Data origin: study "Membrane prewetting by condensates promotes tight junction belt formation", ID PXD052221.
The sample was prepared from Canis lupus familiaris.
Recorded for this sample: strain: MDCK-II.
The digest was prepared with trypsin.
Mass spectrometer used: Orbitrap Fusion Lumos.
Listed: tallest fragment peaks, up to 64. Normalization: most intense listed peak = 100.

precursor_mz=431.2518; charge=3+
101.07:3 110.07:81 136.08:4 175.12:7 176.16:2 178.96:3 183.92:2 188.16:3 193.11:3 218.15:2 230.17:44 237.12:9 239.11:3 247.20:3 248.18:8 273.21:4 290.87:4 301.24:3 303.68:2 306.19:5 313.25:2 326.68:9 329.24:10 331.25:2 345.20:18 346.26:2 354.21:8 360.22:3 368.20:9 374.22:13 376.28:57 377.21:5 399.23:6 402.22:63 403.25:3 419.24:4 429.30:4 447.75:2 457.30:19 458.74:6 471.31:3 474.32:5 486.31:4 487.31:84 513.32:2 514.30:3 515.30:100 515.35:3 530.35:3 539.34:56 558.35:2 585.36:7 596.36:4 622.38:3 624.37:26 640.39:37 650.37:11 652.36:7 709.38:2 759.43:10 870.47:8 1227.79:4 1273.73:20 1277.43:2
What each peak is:
110.07  Imm-H
136.08  Imm-Y
230.17  intact tag
239.11  int. HT
326.68  b4^2
345.20  b1
368.20  b5-H2O^2
374.22  a2
376.28  y1
377.21  b5^2
402.22  b2
458.74  b6^2
487.31  a3
515.30  b3
539.34  y2
622.38  y3-H2O
624.37  a4
640.39  y3
652.36  b4
759.43  y4-H2O
Peptide call: (+229.16)-DGLHTYK(+229.16)
Confidence: confident, 99%
Other candidates: n/a
Mods: a TMT 6/10/11-plex tag on the N-terminus and a TMT 6/10/11-plex tag on K7; Calculated mass: 1290.7338 Da; Explained intensity: 75%; Bond coverage: 6 of 6; Measured neutral mass: 1290.734 Da; Order not fixed by the main ion series: none